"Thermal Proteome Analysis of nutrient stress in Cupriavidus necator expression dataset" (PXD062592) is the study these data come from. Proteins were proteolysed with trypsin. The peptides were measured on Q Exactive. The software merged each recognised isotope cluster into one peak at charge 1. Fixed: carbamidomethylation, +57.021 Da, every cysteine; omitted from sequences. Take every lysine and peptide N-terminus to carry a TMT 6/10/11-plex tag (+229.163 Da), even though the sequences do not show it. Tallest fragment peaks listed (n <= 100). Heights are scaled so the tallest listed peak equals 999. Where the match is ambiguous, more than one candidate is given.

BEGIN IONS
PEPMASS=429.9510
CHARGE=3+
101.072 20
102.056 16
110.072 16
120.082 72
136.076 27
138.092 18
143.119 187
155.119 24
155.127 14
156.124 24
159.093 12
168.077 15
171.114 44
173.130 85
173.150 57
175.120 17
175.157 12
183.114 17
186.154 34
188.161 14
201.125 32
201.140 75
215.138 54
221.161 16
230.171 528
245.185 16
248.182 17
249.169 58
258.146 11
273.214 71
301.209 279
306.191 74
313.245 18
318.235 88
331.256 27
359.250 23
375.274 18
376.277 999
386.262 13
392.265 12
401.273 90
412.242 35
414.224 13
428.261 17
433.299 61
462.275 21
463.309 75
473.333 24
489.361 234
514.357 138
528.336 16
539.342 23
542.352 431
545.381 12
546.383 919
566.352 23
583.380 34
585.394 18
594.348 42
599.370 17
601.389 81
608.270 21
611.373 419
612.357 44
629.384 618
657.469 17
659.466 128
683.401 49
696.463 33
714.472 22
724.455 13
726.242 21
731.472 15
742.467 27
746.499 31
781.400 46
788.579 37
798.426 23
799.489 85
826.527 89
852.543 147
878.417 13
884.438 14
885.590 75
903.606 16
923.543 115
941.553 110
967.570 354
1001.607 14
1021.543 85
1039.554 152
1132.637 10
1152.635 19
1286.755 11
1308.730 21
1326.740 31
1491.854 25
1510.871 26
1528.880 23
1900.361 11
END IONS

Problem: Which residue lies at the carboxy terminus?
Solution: The residue is lysine (K).

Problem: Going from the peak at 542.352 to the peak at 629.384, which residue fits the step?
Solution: The residue mass of serine (S) is 87.032, which matches the gap of 87.032.

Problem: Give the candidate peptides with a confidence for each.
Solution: AQLSIGLK
Assignment confidence: secure, 99%
Also possible: nothing close

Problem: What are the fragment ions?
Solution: {"y1": 376.277, "y2": 489.361, "y2(2+)": 245.185, "y3": 546.383, "y4": 659.466, "y5": 746.499, "b1": 301.209, "b3": 542.352, "b4": 629.384, "b5": 742.467, "b6": 799.489, "y1-NH3": 359.250, "b2-NH3": 412.242, "b4-H2O": 611.373, "b4-NH3": 612.357, "b5-H2O": 724.455, "a1": 273.214, "a2": 401.273, "a3": 514.357, "a4": 601.389, "a5": 714.472, "int(IG-CO)": 143.119, "int(IG)": 171.114, "int(LS-CO)": 173.130, "int(LS-H2O)": 183.114, "int(LS)": 201.125, "int(SIG)": 258.146, "immonium Q": 101.072, "intact tag": 230.171}

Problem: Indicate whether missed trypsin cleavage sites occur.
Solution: None present.

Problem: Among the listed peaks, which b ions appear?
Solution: b1, b3, b4, b5 and b6.

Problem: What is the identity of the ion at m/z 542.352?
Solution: The annotation at m/z 542.352 is b3, which stands for the first 3 residues (AQL), charge 1+.

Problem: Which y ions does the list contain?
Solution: y1, y2, y3, y4 and y5.